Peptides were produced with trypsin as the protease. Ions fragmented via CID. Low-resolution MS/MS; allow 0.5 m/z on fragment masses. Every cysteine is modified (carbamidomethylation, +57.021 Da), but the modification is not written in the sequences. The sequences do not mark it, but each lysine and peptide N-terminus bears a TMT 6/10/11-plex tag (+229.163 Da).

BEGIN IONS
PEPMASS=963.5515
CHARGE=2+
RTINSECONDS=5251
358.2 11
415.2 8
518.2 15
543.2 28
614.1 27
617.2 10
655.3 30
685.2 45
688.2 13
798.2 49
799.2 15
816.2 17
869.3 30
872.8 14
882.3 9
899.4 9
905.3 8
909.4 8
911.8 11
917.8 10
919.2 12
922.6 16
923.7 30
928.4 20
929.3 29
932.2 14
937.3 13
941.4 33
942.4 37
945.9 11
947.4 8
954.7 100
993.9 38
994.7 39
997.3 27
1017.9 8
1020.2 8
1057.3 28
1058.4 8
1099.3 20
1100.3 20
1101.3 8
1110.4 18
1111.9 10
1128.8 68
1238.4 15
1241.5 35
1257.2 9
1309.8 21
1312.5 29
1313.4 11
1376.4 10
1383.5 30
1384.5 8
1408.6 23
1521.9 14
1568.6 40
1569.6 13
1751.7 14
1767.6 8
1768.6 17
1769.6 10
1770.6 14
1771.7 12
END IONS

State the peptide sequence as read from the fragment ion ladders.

Given a precursor m/z of 963.5515 and a charge of 2+, the neutral mass equals 1925.088 Da.

y series read C-terminus first; origin at water plus a proton (19.018):
y? 518.2: +499.2 = a gap, not read here
y? 617.2: +99.0 = V
y? 688.2: +71.0 = A
y? 816.2: +128.0 = Q
y? 929.3: +113.1 = L/I
y? 1057.3: +128.0 = Q
y? 1241.5: +184.2 = perhaps A + L/I, or P + S (order unknown)
y? 1312.5: +71.0 = A
y? 1383.5: +71.0 = A
y? 1568.6: +185.1 = perhaps A + N, or G + Q (order unknown)
Whole peptide (MH+) minus the last y ion: 357.5 = Q with the terminal +229.16

b series, reading in from the N-terminus, initial value a proton (1.007):
b2 415.2: +414.2 = perhaps A + N, or G + Q, after taking off the terminal +229.16 (order unknown)
b3 543.2: +128.0 = Q
b4 614.1: +70.9 = A
b5 685.2: +71.1 = A
b6 798.2: +113.0 = L/I
b7 869.3: +71.1 = A
b8 997.3: +128.0 = Q
b9 1110.4: +113.1 = L/I
b10 1238.4: +128.0 = Q
b12 1408.6: +170.2 = perhaps A + V, or G + L/I (order unknown)
b? 1751.7: +343.1 = a gap, not read here
Going from the last b ion to the whole peptide (MH+ minus water): 156.4 = R

Between the cleavages of b 415.2 and y 1568.6, by the precursor mass: 56.7 = G

Reading, N- to C-terminus: QGQAALAQLQAV<gap 343.1>R (unresolved stretches are given as masses). L is written for L/I.

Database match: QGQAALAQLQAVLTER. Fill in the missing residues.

Gap 343.1 -> LTE (343.174)
Peptide mass: 1925.090 Da (calculated).

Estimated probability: 99%
Peak annotations: b2 (415.2) | y4 (518.2) | b3 (543.2) | b4 (614.1) | y5 (617.2) | b5 (685.2) | y6 (688.2) | b6 (798.2) | y7 (816.2) | b7 (869.3) | y8 (929.3) | precursor-H2O++ (954.7) | b8 (997.3) | y9 (1057.3) | y9 13C (1058.4) | b9 (1110.4) | b10 (1238.4) | y11 (1241.5) | y12 (1312.5) | y12 13C (1313.4) | y13 (1383.5) | y13 13C (1384.5) | b12 (1408.6) | y15 (1568.6) | y15 13C (1569.6) | b15 (1751.7)